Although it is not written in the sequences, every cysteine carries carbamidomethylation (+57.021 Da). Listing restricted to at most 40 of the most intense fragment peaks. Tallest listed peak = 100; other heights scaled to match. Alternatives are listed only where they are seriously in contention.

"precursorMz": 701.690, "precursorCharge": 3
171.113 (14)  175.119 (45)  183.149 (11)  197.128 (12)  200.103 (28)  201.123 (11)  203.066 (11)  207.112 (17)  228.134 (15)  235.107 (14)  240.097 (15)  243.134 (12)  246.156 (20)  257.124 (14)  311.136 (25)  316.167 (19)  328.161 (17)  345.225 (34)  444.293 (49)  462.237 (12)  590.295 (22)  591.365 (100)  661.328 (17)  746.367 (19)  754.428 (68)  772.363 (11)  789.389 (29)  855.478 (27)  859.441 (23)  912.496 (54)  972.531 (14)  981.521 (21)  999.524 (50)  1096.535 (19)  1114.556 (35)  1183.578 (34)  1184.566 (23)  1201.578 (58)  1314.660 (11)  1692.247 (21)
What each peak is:
175.12,y1
246.16,y2
345.23,y3
444.29,y4
591.37,y5
754.43,y6
855.48,y7
912.50,y8
999.52,y9
1114.56,y10
1201.58,y11
1314.66,y12
235.11,b2
462.24,b4
590.30,b5
661.33,b6
789.39,b7
981.52,y9-H2O
1096.54,y10-H2O
1183.58,y11-H2O
1184.57,y11-NH3
316.17,b3-H2O
772.36,b7-NH3
207.11,a2
171.11,int. VA
200.10,int. QA
201.12,int. IS
203.07,int. SD
228.13,int. VQ
257.12,int. QQ
328.16,int. QQA
Interpretation: FSVQQAQISDSGTYFVVAR (prob. 99%)
Modifications: none
Elemental formula: C94H143N25O30
Theoretical neutral mass: 2102.0433 Da
Matched intensity: 86%
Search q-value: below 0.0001
Protein match: Stretchin-Mlck, isoform U (Strn-Mlck, A0A0B4KG35)
Protein's organism: Drosophila melanogaster
Neutral mass: 2102.048 Da
Order not fixed by the main ion series: F1-S2, V3-Q4

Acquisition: The sample material stems from Drosophila melanogaster. Sample conditions: material: flight muscle. Digestion was done with trypsin. Instrument used: Q Exactive HF. Fragmentation used: HCD.